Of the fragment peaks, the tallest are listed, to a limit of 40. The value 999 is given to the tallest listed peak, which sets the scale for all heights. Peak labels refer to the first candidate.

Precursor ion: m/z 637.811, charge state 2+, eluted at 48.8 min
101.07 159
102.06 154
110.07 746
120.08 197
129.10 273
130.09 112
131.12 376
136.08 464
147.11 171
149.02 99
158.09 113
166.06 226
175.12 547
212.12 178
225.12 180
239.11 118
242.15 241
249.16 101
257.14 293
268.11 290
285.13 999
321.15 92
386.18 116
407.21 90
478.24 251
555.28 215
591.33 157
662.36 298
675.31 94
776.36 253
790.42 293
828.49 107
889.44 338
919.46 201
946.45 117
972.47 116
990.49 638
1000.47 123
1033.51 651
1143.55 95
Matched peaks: {"175.12": "y1 +R", "675.31": "y5", "776.36": "y6 +T", "889.44": "y7 +I", "990.49": "y8 +T", "285.13": "b2 +FH", "386.18": "b3 +T", "158.09": "y1-17", "321.15": "y2-17", "972.47": "y8-18", "257.14": "a2", "239.11": "int HT", "110.07": "imm H", "120.08": "imm F", "136.08": "imm Y"}
Rank 1: FHTITSSYYR [0.99]
PTMs: none
Elemental formula: C59H83N15O17
Calculated mass: 1273.6091 Da
Explained intensity: 50%
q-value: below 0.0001
Measured neutral mass: 1273.607 Da

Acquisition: Sample species: Schistosoma mansoni. Recorded for this sample: material: male posterior third (back end); time: adult, 45 days after mouse infection; sex: male. The peptides result from digestion with trypsin.